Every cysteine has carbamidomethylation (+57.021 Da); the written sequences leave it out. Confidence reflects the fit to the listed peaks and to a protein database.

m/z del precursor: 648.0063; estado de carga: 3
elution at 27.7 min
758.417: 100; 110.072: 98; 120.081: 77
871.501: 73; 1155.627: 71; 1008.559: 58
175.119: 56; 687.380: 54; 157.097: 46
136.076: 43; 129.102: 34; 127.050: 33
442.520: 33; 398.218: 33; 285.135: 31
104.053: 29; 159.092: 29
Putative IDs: {"VGNSGMGAIFHLAGVNIER": 0.90}
Formula: C84H136N26O25S
Calculated monoisotopic mass: 1940.9891 Da
Precursor mass error: +4.1 ppm
Matched intensity: 85%
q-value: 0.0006
Observed mass: 1940.997 Da
Residues the ladder does not order: V1-G2, N3-I9, G14-E18
Annotation:
758.417: 100 y7; 110.072: 98 imm(H); 120.081: 77 imm(F)
871.501: 73 y8; 1155.627: 71 y10; 1008.559: 58 y9
175.119: 56 y1; 687.380: 54 y6; 157.097: 46 b2
136.076: 43 ?; 129.102: 34 a2; 127.050: 33 ?
442.520: 33 ?; 398.218: 33 IFH internal; 285.135: 31 FH internal
104.053: 29 imm(M); 159.092: 29 ?

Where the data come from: Enzyme: trypsin. Instrument = Q Exactive.